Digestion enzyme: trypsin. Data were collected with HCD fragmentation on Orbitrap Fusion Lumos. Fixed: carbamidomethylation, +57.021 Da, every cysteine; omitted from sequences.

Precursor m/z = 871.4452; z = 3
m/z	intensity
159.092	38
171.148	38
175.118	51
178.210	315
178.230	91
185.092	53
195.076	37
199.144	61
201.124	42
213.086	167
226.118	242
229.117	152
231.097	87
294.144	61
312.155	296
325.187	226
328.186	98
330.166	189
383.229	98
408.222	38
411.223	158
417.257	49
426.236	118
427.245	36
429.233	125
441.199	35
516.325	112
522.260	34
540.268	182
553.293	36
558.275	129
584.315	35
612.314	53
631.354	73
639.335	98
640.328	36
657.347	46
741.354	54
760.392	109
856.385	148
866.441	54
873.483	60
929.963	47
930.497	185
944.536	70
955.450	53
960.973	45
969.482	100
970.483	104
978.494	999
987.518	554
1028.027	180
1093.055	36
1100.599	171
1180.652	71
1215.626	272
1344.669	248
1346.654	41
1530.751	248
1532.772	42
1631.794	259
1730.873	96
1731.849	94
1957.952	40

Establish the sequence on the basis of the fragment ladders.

The precursor sits at m/z 871.4452 with charge 3+, so the neutral mass is 2611.314 Da.

y ions, from the C-terminus, starting at water plus a proton (19.018):
y1 175.118: +156.100 = R
y 417.257: +242.139 = a gap that could be E + L/I, or K + N
y 516.325: +99.068 = V
y 631.354: +115.029 = D
y 760.392: +129.038 = E
y 873.483: +113.091 = L/I
y 930.497: +57.014 = G
y 987.518: +57.021 = G
y 1100.599: +113.081 = L/I
y 1215.626: +115.027 = D
y 1344.669: +129.043 = E
y 1530.751: +186.082 = W
y 1631.794: +101.043 = T
y 1730.873: +99.079 = V
The gap from the last y ion to the whole peptide (MH+) is 881.45, which corresponds to a gap, not read here

b series (read from the N-terminus; start 1.007, a proton):
b2 231.097: +230.090 = a gap that could be E + T, or M + V
b3 330.166: +99.069 = V
b4 429.233: +99.067 = V
b5 558.275: +129.042 = E
b6 657.347: +99.072 = V

Given the precursor mass, the b ion at 657.347 and the y ion at 1730.873 break bonds that are 225.11 apart: a gap that could be P + Q

Putting the steps together: {230.090}VVEV{225.11}VTWEDLGGLEDV{242.139}R. This is not a full sequence. Leu and Ile weigh the same, so both are written L.

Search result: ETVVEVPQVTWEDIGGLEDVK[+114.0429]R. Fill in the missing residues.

The gap of 230.090 is ET, calculated 230.090.
The gap of 225.11 is PQ, calculated 225.111.
The gap of 242.139 is K[+114.0429], calculated 242.138.
The whole peptide comes to 2611.313 Da, against 2611.314 measured.

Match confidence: secure, 99%
Ions assigned: imm W (159.092); int VV-CO (171.148); y1 (175.118); int VV (199.144); int TV (201.124); b2-H2O (213.086); int PQ (226.118); int VE (229.117); b2 (231.097); b3-H2O (312.155); int VPQ (325.187); int VVE (328.186); b3 (330.166); b4-H2O (411.223); y2 (417.257); int PQVT (426.236); b4 (429.233); y3 (516.325); b5-H2O (540.268); b5 (558.275); int PQVTW (612.314); y4 (631.354); b6-H2O (639.335); b6 (657.347); int PQVTWE (741.354); y5 (760.392); y6 (873.483); y15++ (929.963); y7 (930.497); y16-H2O++ (969.482); y8-NH3 (970.483); y16++ (978.494); y8 (987.518); y17++ (1028.027); y9 (1100.599); y10 (1215.626); y11 (1344.669); y12 (1530.751); y13 (1631.794); y14 (1730.873)